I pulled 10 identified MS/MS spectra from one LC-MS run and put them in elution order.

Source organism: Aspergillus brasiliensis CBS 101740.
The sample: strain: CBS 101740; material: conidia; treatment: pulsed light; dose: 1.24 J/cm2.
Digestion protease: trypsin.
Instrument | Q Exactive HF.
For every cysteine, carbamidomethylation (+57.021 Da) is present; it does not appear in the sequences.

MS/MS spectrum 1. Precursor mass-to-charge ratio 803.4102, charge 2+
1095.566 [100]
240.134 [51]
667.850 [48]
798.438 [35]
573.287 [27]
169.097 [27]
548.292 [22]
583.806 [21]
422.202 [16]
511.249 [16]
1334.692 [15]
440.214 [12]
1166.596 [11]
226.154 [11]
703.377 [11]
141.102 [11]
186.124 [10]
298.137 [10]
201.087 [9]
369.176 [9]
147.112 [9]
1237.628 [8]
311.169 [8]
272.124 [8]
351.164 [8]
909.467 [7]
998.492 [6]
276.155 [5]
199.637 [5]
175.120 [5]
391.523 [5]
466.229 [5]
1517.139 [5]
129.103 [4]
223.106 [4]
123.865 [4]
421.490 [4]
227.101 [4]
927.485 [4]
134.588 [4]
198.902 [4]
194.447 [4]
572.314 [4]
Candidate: EAAPAAPAEPKPAEEK (0.99)
Protein: Elongation factor 1-gamma (ASPBRDRAFT_132450, A0A1L9UBW1)
Explained peaks:
y10	1095.566
internal AAP	240.134
y13^2+	667.850
y7	798.438
y5	573.287
internal AP	169.097
y10^2+	548.292
y11^2+	583.806
b5-H2O	422.202
b6	511.249
y13	1334.692
b5	440.214
y11	1166.596
internal PK	226.154
y14^2+	703.377
internal AP-CO	141.102
internal PAE	298.137
b2	201.087
b4	369.176
y1	147.112
y12	1237.628
internal AAPA	311.169
b3	272.124
b4-H2O	351.164
y8-H2O	909.467
y2	276.155
y1-H2O	129.103
internal EP	227.101
y8	927.485

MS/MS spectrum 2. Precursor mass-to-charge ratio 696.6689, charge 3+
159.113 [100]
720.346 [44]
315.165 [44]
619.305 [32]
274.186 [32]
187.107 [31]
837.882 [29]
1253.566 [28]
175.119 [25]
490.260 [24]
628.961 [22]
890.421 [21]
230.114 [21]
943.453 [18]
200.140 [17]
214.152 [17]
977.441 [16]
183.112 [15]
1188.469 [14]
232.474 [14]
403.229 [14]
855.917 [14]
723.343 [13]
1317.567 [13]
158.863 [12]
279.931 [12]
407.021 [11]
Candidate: SVQVTQKEFSSM(+15.99)TESEVR (0.99)
Protein: Nephrocystin 3-like N-terminal domain-containing protein (ASPBRDRAFT_211648, A0A1L9U3L0)
Explained peaks:
a2	159.113
y6	720.346
b3	315.165
y5	619.305
y2	274.186
b2	187.107
y14^2+	837.882
y11-CH4SO	1253.566
y1	175.119
y4	490.260
y8-CH4SO	890.421
internal TQ	230.114
y3	403.229
y11	1317.567

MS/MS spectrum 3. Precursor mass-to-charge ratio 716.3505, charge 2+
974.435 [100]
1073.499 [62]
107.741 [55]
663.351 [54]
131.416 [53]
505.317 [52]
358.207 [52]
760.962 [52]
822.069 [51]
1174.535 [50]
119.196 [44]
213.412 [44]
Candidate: GSLTVDCANGVGGPK (0.90)
Protein: Phosphoacetylglucosamine mutase (ASPBRDRAFT_629961, A0A1L9UG57)
Explained peaks:
y10	974.435
y11	1073.499
y4	358.207
y12	1174.535

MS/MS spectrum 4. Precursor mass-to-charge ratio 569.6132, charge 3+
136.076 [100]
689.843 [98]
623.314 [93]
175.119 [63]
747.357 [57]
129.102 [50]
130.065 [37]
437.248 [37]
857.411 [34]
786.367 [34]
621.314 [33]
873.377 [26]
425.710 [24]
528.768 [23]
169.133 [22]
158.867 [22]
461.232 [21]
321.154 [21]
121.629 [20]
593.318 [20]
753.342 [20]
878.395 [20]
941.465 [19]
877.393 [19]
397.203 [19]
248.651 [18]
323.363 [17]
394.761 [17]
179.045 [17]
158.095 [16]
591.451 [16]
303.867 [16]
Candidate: GGVDHRLDAYGEVYR (0.99)
Protein: 40S ribosomal protein S7 (ASPBRDRAFT_38579, A0A1L9UWV4)
Explained peaks:
immonium Y	136.076
y11^2+	689.843
y5	623.314
y1	175.119
y12^2+	747.357
y3	437.248
y7	857.411
y6	786.367
y10^2+	621.314
b8^2+	425.710
b9^2+	461.232
y2-NH3	321.154

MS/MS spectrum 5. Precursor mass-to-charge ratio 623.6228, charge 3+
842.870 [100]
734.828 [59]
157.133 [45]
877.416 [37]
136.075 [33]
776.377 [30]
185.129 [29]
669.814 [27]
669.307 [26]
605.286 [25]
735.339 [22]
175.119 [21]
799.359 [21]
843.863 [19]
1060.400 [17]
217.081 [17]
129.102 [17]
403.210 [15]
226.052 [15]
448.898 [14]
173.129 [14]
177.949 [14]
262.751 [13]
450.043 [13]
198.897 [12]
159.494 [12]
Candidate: ALSEMQGVYCGNRPMR (0.90)
Protein: RRM domain-containing protein (ASPBRDRAFT_137633, A0A1L9U4K3)
Explained peaks:
y14^2+	842.870
y12^2+	734.828
a2	157.133
immonium Y	136.075
b2	185.129
y11^2+ 13C	669.814
y11^2+	669.307
y10^2+	605.286
y1	175.119
y13^2+	799.359
internal SE	217.081
y3	403.210

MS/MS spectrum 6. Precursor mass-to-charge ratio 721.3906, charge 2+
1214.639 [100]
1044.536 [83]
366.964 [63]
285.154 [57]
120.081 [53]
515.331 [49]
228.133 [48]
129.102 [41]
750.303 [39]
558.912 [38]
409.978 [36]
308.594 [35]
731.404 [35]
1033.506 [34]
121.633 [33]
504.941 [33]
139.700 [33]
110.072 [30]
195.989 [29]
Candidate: VQGINQATDNIIR (0.90)
Protein: L-type lectin-like domain-containing protein (ASPBRDRAFT_136332, A0A1L9U6E5)
Explained peaks:
y11	1214.639
y9	1044.536
b3	285.154
y4	515.331
b2	228.133
y6	731.404

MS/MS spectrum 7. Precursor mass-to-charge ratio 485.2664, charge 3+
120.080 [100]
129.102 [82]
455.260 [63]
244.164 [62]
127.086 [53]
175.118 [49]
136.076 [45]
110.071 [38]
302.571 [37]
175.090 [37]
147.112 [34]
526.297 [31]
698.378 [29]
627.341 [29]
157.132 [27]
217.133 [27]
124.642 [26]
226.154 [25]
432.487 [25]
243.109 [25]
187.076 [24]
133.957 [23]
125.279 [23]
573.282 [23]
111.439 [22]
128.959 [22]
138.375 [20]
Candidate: AMGGAGLVVATAPNPK (0.90)
Protein: Enoyl reductase (ER) domain-containing protein (ASPBRDRAFT_131303, A0A1L9UD52)
Explained peaks:
y1-H2O	129.102
y4	455.260
y2	244.164
a2	175.090
y1	147.112
y5	526.297
y7	698.378
y6	627.341
y2-H2O	226.154
internal GGAG	243.109

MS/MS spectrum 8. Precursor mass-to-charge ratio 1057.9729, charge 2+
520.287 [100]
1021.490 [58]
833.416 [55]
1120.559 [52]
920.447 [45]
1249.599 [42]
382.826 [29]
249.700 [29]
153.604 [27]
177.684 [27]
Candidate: ISEEDEYEVTSPTDPTFR (0.90)
Protein: cAMP-dependent protein kinase regulatory subunit (ASPBRDRAFT_43348, A0A1L9UJU7)
Explained peaks:
y4	520.287
y9	1021.490
y7	833.416
y10	1120.559
y8	920.447
y11	1249.599

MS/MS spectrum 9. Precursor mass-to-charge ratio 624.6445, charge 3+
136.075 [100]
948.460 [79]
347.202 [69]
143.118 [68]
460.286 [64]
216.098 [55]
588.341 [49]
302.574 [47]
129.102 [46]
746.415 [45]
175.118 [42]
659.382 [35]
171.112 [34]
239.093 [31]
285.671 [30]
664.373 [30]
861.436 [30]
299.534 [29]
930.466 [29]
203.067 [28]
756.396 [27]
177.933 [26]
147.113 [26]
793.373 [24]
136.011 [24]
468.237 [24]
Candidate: GLSQFDYLSDSAQIATR (0.99)
Protein: Catalase (ASPBRDRAFT_35995, A0A1L9UYS1)
Explained peaks:
immonium Y	136.075
y9	948.460
y3	347.202
a2	143.118
y4	460.286
internal SQ	216.098
y5	588.341
y7	746.415
y1	175.118
y6	659.382
b2	171.112
y5-H2O^2+	285.671
y8	861.436
y9-H2O	930.466
internal SD	203.067

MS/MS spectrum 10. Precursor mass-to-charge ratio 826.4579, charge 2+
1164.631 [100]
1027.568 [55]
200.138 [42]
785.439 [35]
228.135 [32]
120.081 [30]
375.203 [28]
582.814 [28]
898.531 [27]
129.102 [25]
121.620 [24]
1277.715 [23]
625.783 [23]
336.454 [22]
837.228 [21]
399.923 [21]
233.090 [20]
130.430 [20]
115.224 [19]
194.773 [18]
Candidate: NIFLHELGHVLGFR (0.90)
Protein: Peptidase metallopeptidase domain-containing protein (ASPBRDRAFT_36076, A0A1L9UZ32)
Explained peaks:
y10	1164.631
y9	1027.568
a2	200.138
y7	785.439
b2	228.135
immonium F	120.081
b3	375.203
y10^2+	582.814
y8	898.531
y11	1277.715